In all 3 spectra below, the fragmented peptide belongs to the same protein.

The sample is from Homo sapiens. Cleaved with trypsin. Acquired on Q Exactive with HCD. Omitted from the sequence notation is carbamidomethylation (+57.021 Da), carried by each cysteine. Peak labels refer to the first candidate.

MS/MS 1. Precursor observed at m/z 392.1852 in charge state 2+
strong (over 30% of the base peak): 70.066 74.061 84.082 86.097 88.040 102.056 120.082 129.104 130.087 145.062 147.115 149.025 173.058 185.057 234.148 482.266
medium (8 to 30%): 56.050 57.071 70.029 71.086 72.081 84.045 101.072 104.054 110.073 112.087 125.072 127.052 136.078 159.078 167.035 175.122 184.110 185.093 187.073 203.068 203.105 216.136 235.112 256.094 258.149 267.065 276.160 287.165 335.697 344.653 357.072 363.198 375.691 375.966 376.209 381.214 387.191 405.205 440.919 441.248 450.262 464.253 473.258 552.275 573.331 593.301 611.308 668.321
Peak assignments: 74.061 Imm-T, 84.045 Imm-E-H2O, 84.082 Imm-K-NH3, 88.040 a1, 102.056 Imm-E, 120.082 Imm-F, 129.104 y1-H2O, 130.087 y1-NH3, 145.062 a2, 147.115 y1, 173.058 b2, 216.136 y2-H2O, 234.148 y2, 381.214 y3, 464.253 y4-H2O, 482.266 y4, 593.301 y5-H2O, 611.308 y5, 668.321 y6
Best candidate: DGETFSK (confident, 99%)

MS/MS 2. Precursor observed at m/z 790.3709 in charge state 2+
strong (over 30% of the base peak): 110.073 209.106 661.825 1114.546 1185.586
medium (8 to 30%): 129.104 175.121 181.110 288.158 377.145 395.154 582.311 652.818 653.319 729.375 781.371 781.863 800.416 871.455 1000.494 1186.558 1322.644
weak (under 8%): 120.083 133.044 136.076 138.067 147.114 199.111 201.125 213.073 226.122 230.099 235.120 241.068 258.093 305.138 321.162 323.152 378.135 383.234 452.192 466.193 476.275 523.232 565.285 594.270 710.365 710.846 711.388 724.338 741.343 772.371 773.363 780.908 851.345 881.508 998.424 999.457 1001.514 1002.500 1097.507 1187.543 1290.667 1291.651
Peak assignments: 110.073 Imm-H, 120.083 Imm-F, 133.044 a1, 136.076 Imm-Y, 175.121 y1, 181.110 internal HA-CO, 209.106 internal HA, 230.099 a2, 235.120 internal PH, 258.093 b2, 321.162 y2-NH3, 323.152 internal HAN, 377.145 b3-H2O, 395.154 b3, 452.192 internal HANE, 466.193 b4, 565.285 y4-NH3, 582.311 y4, 652.818 y11-H2O++, 653.319 y11-NH3++, 661.825 y11++, 729.375 y5, 781.371 precursor-H2O++, 781.863 precursor-NH3++, 800.416 y6, 851.345 b8, 871.455 y7, 998.424 b9, 1000.494 y8, 1097.507 y9-NH3, 1114.546 y9, 1185.586 y10, 1322.644 y11
Best candidate: CPHANEAAFPFYR (confident, 99%)

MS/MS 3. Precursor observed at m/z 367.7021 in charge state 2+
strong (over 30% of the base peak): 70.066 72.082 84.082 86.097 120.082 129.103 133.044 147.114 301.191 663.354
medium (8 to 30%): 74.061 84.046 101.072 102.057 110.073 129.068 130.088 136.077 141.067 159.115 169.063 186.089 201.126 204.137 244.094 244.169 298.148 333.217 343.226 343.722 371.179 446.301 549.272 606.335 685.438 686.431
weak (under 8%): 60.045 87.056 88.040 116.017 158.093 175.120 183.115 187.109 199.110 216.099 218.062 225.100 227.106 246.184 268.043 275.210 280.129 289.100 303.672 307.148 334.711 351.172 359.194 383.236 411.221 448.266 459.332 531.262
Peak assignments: 60.045 Imm-S, 72.082 Imm-V, 84.082 Imm-K-NH3, 86.097 Imm-L/I, 101.072 a2, 129.068 b2, 129.103 y1-H2O, 130.088 y1-NH3, 133.044 Imm-C(cam), 147.114 y1, 246.184 y2, 289.100 b3, 303.672 y5++, 333.217 y3, 446.301 y4, 606.335 y5, 663.354 y6
Best candidate: AGCLSVK (confident, 99%)

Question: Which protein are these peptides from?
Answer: CCN family member 1 (CCN1, O00622).

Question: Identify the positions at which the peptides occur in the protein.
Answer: AGCLSVK (301-307), DGETFSK (339-345), CPHANEAAFPFYR (359-371).

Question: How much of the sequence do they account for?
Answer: 27 of 381 residues covered (7%).